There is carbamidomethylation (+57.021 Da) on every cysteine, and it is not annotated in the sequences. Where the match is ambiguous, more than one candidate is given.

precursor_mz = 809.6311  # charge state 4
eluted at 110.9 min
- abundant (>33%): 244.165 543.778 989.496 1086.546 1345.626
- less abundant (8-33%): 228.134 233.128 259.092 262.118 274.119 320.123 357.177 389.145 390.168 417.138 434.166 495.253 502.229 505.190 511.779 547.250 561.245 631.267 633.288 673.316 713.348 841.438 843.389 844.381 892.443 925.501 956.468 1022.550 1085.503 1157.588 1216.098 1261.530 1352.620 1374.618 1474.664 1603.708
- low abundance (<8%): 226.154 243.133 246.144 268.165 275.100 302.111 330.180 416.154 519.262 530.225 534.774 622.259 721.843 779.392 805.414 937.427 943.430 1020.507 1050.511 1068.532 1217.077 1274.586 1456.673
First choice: DGFNIEEPYEDKPDKTAEAPPSEAM[Oxidation]TLPK, 0.90
Modified residues: oxidation on M25 | Elemental formula: C141H215N33O52S | Calculated monoisotopic mass: 3234.4915 Da | Mass error: +1.2 ppm | Explained intensity: 62% | Species: Macaca mulatta | Observed mass: 3234.495 Da | Residues whose order the peaks leave open: D1-F3, P8-E18, E23-L27, P28-K29
Fragment matches:
  226.15 y2-H2O
  228.13 int NI
  243.13 int IE
  244.17 y2
  259.09 int EE
  262.12 int FN
  302.11 b3-H2O
  320.12 b3
  357.18 int NIE
  390.17 int EPY
  416.15 b4-H2O
  417.14 b4-NH3
  434.17 b4
  495.25 y9²⁺
  505.19 int PYED
  511.78 y10-CH4SO²⁺
  530.23 b5-NH3
  534.77 y10-H2O²⁺
  543.78 y10²⁺
  547.25 b5
  633.29 int PYEDK
  805.41 y7
  892.44 y8
  925.50 y9-CH4SO
  989.50 y9
  1022.55 y10-CH4SO
  1068.53 y10-H2O
  1086.55 y10
  1157.59 y11
  1216.10 y22²⁺

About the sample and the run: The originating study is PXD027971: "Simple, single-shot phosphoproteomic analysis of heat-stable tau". Organisms in this study: Macaca mulatta and Rattus norvegicus. Sample details: material: dorsolateral prefrontal cortex; time: 28.6 years of age; age group: aged; extract: heat-stable fraction, total lysate (unenriched). Protein cleavage by trypsin. The mass spectrometer used for acquisition was Q Exactive.